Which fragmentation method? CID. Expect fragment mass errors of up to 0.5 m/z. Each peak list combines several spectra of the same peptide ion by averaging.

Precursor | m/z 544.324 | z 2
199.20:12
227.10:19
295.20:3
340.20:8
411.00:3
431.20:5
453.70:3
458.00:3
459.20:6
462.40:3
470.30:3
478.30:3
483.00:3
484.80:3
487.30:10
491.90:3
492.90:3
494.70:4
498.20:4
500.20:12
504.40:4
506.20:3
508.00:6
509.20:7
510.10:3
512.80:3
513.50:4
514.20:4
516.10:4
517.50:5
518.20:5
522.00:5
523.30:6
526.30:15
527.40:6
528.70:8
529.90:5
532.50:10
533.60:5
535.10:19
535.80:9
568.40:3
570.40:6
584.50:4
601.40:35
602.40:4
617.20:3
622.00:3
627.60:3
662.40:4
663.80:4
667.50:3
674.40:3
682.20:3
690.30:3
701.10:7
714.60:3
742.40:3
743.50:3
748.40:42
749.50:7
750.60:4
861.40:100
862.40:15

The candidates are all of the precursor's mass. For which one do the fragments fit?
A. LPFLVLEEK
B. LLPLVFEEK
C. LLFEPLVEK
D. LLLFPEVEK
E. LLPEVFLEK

D, peptide LLLFPEVEK.

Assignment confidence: probable
Peak labels: 199.20 a_2, 227.10 b_2, 340.20 b_3, 487.30 b_4, 535.10 precursor-H2O^2, 601.40 y_5, 602.40 y_5 iso1, 748.40 y_6, 749.50 y_6 iso1, 861.40 y_7, 862.40 y_7 iso1